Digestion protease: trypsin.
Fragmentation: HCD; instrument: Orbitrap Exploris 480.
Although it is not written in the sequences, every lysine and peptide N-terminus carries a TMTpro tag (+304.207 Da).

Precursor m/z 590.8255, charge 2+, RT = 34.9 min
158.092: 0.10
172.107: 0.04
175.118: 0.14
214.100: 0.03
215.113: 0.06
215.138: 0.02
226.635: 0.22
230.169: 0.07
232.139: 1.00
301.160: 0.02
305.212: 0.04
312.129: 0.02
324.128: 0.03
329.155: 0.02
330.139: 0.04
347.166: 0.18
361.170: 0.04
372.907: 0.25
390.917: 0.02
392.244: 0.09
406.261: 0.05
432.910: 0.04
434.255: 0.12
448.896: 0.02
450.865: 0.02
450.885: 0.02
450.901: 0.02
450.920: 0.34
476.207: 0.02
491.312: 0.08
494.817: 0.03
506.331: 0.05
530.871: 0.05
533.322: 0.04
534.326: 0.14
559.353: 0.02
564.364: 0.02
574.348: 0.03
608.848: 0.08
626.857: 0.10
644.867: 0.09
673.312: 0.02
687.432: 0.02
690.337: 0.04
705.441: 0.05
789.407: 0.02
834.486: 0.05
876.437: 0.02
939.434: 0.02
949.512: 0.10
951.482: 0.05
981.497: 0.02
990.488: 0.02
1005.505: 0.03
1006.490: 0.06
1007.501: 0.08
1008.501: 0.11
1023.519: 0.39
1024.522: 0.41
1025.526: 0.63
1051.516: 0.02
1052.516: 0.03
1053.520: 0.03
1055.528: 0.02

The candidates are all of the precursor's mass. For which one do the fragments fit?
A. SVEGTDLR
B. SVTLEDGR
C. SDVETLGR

Result: B, SVTLEDGR. In terms of matched b and y ions, the counts are 5 for A, 11 for B and 5 for C.

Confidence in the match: 99%
Peak assignments: 158.092 (y1-NH3), 175.118 (y1), 215.113 (y2-NH3), 232.139 (y2), 305.212 (cleaved tag), 329.155 (y3-H2O), 330.139 (y3-NH3), 347.166 (y3), 392.244 (b1), 476.207 (y4), 491.312 (b2), 564.364 (a3), 574.348 (b3-H2O), 673.312 (y6-NH3), 687.432 (b4-H2O), 690.337 (y6), 705.441 (b4), 789.407 (y7), 834.486 (b5), 949.512 (b6)